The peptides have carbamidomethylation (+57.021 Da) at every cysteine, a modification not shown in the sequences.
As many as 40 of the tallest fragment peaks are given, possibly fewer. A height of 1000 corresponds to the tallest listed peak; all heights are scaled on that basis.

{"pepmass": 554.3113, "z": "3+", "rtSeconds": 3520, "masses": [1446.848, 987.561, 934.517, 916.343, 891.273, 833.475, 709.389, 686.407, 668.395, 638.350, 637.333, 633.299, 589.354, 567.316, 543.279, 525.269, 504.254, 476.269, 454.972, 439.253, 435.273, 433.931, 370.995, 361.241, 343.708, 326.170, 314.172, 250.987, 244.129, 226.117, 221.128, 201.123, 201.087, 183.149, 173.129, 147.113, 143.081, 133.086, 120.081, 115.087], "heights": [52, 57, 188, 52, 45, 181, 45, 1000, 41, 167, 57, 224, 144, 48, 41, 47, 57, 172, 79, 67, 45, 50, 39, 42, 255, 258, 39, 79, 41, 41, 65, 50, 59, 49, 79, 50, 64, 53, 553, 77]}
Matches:
- AATVAELATFPLDLTK (prob. 99%)
Chemical formula: C76H125N17O24
Error: +2.2 ppm
Share of listed intensity explained: 79%
Bond coverage: 10 of 15
From protein: Mitochondrial uncoupling protein 4 (SLC25A27, O95847)
Residues: 29-44
Measured neutral mass: 1659.912 Da
Order not fixed by the main ion series: V4-E6, L7-A8, L14-T15
Explained peaks:
115.087  a2
120.081  immonium F
143.081  b2
147.113  y1
173.129  int. TV-CO
201.087  int. AE
201.123  int. TV
226.117  b3-H2O
244.129  b3
314.172  int. AEL
326.170  int. PLD
343.708  y6^2+
361.241  y3
439.253  int. PLDL
476.269  y4
525.269  b6-H2O
543.279  b6
589.354  y5
638.350  b7-H2O
668.395  y6-H2O
686.407  y6
709.389  y13^2+
833.475  y7
934.517  y8
987.561  y9-H2O

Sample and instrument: In terms of species, the sample is from Homo sapiens. The peptide ions were fragmented by HCD.